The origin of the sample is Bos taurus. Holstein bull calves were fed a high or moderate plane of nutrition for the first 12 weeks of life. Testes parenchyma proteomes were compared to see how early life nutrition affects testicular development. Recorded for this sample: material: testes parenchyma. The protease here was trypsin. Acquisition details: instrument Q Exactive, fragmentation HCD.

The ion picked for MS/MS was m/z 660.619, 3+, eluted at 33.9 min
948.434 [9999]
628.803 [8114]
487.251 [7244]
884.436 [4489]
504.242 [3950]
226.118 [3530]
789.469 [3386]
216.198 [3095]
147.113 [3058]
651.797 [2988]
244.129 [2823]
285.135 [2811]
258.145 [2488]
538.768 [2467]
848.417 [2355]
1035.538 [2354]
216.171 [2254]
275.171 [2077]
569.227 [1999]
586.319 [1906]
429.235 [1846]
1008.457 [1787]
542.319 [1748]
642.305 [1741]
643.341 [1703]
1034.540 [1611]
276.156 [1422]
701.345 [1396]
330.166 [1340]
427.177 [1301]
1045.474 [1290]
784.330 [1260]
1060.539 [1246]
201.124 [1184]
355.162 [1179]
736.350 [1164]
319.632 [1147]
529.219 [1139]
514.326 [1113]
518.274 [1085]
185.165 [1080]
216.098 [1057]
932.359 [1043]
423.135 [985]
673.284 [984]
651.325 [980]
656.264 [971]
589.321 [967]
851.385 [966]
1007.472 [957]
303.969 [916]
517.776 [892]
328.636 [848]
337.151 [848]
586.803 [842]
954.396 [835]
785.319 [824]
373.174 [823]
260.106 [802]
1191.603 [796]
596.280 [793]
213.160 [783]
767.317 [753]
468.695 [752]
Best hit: HTDTNSQSTC(cam)FDVPDQK
Match confidence: very high
Other contenders: -
Modifications: carbamidomethylation on C10
Molecular formula: C80H122N24O33S
Calculated monoisotopic mass: 1978.8327 Da
Explained intensity: 29%
Backbone bonds with an ion: 10 of 16
Precursor neutral mass: 1978.835 Da
Residues whose order the peaks leave open: H1-N5, S8-T9, P14-D15
Fragment assignments:
147.113: y1
244.129: y4++
258.145: y2-NH3
275.171: y2
319.632: b6-H2O++
328.636: b6++
373.174: y3-NH3
423.135: int C(cam)FD
427.177: b8-H2O++
487.251: y4
569.227: b5
586.319: y5
656.264: b6
701.345: y6
784.330: b7
848.417: y7
954.396: b9-H2O
1008.457: y8